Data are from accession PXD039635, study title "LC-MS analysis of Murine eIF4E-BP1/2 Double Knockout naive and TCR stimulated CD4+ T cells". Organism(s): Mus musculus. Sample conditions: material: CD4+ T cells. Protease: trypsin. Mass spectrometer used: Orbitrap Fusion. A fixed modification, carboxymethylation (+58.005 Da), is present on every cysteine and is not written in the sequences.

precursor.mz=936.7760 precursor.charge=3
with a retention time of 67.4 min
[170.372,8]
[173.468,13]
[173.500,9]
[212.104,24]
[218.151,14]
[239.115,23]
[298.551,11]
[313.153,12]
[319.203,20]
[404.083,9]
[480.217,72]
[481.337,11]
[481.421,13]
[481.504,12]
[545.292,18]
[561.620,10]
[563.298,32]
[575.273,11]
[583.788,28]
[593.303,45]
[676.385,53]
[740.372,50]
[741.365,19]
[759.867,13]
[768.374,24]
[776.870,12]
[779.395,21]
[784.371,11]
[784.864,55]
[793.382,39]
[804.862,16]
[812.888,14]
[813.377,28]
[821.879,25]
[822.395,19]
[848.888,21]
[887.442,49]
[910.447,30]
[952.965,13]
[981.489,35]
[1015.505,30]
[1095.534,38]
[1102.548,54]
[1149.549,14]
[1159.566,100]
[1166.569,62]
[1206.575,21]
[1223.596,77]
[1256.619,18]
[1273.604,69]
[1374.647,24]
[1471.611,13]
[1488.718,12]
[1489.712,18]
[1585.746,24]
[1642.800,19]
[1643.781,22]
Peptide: HTGPGILSM[Oxidation]ANAGPNTNGSQFFICTAK
How sure: confident
PTMs: oxidation on M9 | Chemical formula: C120H186N34O40S2 | Error: +1.9 ppm | Bonds covered: 19 of 26 | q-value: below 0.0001 | Protein match: Peptidyl-prolyl cis-trans isomerase A (Ppia, P17742) | Measured neutral mass: 2807.306 Da | Order not fixed by the main ion series: H1-T2, G3-I6, S8-M9, P14-N15, A26-K27
Interpreted peaks: y2 +AK = 218.151, y3 +T = 319.203, y4 +C = 480.217, y5 +I = 593.303, y6 +F = 740.372, y7 +F = 887.442, y8 +Q = 1015.505, y9 +S = 1102.548, y10 +G = 1159.566, y11 +N = 1273.604, y12 +T = 1374.647, y14 +PN = 1585.746, y14^2+ = 793.382, y15^2+ +G = 821.879, b2 +HT = 239.115, b6 = 563.298, b7 +L = 676.385, b9 +SM[Oxidation] = 910.447, b10 +A = 981.489, b11 +N = 1095.534, b12 +A = 1166.569, b12^2+ = 583.788, b13 +G = 1223.596, b16^2+ +PNT = 768.374, y14-18^2+ = 784.371, y14-17^2+ = 784.864, y15-18^2+ = 812.888, y15-17^2+ = 813.377, y16-17^2+ = 848.888, b6-18 = 545.292, b12-17 = 1149.549, b12-17^2+ = 575.273, b13-17 = 1206.575, b16-17^2+ = 759.867, b18-64 = 1642.800, int. PN = 212.104, int. PNT = 313.153